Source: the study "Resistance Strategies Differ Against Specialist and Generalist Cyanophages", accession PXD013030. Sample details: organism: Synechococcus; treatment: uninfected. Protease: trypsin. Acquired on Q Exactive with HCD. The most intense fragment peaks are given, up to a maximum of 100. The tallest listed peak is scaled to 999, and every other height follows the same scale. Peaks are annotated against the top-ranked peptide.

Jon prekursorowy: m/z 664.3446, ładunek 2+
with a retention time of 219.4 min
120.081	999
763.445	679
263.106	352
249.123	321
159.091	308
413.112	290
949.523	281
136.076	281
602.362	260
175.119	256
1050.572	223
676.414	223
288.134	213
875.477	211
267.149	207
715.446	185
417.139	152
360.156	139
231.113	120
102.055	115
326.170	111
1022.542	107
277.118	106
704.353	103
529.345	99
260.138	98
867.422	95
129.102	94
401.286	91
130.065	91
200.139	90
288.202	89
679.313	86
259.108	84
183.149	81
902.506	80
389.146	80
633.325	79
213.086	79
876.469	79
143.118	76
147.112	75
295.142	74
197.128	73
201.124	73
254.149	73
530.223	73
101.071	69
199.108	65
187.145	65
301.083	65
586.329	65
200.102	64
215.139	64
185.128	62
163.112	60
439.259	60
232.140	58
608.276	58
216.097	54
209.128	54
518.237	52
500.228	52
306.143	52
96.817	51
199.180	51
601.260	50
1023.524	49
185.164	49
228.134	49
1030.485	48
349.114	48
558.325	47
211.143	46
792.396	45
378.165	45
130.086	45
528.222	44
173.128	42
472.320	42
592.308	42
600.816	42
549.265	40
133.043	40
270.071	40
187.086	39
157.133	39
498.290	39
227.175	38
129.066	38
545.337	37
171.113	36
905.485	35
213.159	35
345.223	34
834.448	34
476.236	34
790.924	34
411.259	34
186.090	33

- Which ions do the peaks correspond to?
  immonium F: 120.08
y6: 602.36
y1: 175.12
b3-H2O: 288.13
y8: 875.48
y7: 715.45
y9: 1022.54
y2: 232.14
b3: 306.14
immonium C(cam): 133.04
y5: 545.34
y3: 345.22

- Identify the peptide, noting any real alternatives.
  * ASFFC(+57.02)IGSLLGR - high, 99%

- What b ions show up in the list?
  b3.

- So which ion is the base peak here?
  m/z: 120.081 | Ion: immonium F | Description: the immonium ion of phenylalanine